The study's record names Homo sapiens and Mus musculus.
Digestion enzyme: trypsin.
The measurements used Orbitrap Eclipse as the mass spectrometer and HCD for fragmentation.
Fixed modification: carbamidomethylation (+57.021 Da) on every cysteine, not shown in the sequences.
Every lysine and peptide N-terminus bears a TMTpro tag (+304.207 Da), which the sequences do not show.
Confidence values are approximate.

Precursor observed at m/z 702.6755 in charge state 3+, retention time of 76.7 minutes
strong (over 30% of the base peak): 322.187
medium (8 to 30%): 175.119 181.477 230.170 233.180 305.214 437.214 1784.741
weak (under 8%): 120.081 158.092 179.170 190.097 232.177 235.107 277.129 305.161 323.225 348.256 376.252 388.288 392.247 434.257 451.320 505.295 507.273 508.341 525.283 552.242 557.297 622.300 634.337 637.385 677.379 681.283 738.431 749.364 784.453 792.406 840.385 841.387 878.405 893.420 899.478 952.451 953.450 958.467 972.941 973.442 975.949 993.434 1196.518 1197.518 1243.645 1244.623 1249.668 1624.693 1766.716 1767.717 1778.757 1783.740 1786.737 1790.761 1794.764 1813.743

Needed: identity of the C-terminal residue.
Arginine, i.e. R.

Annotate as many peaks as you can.
| m/z | ion |
|---|---|
| 322.187 | y2 |
| 175.119 | y1 |
| 437.214 | y3 |
| 305.214 | whole tag |
| 376.252 | b1 |
| 305.161 | y2-NH3 |
| 749.364 | b4 |
| 120.081 | imm(F) |
| 158.092 | y1-NH3 |
| 993.434 | b6 |
| 505.295 | b2 |
| 792.406 | int(DEDK) |
| 552.242 | y4 |
| 348.256 | a1 |
| 634.337 | b3 |
| 557.297 | y6(2+) |
| 677.379 | int(EDK) |
| 878.405 | b5 |
| 681.283 | y5 |

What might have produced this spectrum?
AEEDEDKEDDFR, probability 99%

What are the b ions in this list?
b1, b2, b3, b4, b5 and b6.

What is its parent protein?
Palmitoyltransferase ZDHHC5 (ZDHHC5, Q9C0B5, Homo sapiens), residues 76 to 87; it is shared, with other genes numbering 1.

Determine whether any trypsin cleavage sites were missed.
The count is 1, after K7.

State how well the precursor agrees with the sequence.
Expected m/z 702.6755; deviation 0.0 ppm.